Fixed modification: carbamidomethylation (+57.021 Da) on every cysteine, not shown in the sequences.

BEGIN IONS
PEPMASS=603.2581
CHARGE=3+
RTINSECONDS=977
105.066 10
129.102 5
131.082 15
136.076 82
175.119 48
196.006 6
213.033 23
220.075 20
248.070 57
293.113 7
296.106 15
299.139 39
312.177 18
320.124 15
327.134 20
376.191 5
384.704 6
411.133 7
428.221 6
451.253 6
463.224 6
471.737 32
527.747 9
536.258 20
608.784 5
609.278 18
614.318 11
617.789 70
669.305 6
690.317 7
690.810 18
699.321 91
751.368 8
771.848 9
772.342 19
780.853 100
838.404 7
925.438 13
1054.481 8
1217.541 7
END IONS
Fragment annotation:
136.076  immonium Y
175.119  y1
220.075  a2
248.070  b2
293.113  int(YE)
299.139  int(YY-CO)
312.177  y2
327.134  int(YY)
376.191  y5-NH3 2+
384.704  y5 2+
411.133  b3
428.221  y6 2+
451.253  y3-NH3
463.224  y7-NH3 2+
471.737  y7 2+
527.747  y8-NH3 2+
536.258  y8 2+
608.784  y9-H2O 2+
609.278  y9-NH3 2+
614.318  y4-NH3
617.789  y9 2+
690.317  y10-H2O 2+
690.810  y10-NH3 2+
699.321  y10 2+
751.368  y5-NH3
771.848  y11-H2O 2+
772.342  y11-NH3 2+
780.853  y11 2+
838.404  y6-NH3
925.438  y7-NH3
1054.481  y8-NH3
1217.541  y9-NH3
Best candidate: SCYYYESSHYRHR (very strong, 99%)
PTMs: only the fixed ones
Elemental formula: C79H106N24O24S
Precursor error: -0.4 ppm
Cleavages seen: 9 of 12
Observed mass: 1806.752 Da
Stretches of unproven order: S1-C2, H9-R11

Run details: Sample details: run type: standard. Method used for fragmentation: HCD. These are synthetic peptides, not a digest.